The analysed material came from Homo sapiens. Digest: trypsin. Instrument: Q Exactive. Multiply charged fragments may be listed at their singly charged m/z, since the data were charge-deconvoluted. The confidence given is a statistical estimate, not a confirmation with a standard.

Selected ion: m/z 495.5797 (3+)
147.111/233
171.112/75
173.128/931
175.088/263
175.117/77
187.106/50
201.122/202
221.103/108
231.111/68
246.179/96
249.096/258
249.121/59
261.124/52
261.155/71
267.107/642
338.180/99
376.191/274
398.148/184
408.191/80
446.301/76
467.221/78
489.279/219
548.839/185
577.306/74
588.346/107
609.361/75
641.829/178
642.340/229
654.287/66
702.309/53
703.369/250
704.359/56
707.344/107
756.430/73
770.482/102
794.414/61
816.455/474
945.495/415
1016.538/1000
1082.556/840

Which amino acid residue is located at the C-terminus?
Lysine (K).

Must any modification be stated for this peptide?
No, none.

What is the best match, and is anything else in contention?
  AMEHPYFYTVVK (99%)

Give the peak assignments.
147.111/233 [y1]
171.112/75 [none]
173.128/931 [y3^2]
175.088/263 [a2]
175.117/77 [none]
187.106/50 [none]
201.122/202 [none]
221.103/108 [none]
231.111/68 [none]
246.179/96 [y2]
249.096/258 [none]
249.121/59 [none]
261.124/52 [none]
261.155/71 [none]
267.107/642 [none]
338.180/99 [none]
376.191/274 [none]
398.148/184 [int MEH]
408.191/80 [int PYF]
446.301/76 [y4]
467.221/78 [none]
489.279/219 [none]
548.839/185 [none]
577.306/74 [y9^2]
588.346/107 [none]
609.361/75 [y5]
641.829/178 [y10^2]
642.340/229 [none]
654.287/66 [none]
702.309/53 [none]
703.369/250 [none]
704.359/56 [none]
707.344/107 [y11^2]
756.430/73 [y6]
770.482/102 [none]
794.414/61 [none]
816.455/474 [none]
945.495/415 [none]
1016.538/1000 [y8]
1082.556/840 [none]

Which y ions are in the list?
y1, y2, y3, y4, y5, y6, y8, y9, y10 and y11.

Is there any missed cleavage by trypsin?
Missed cleavages: none.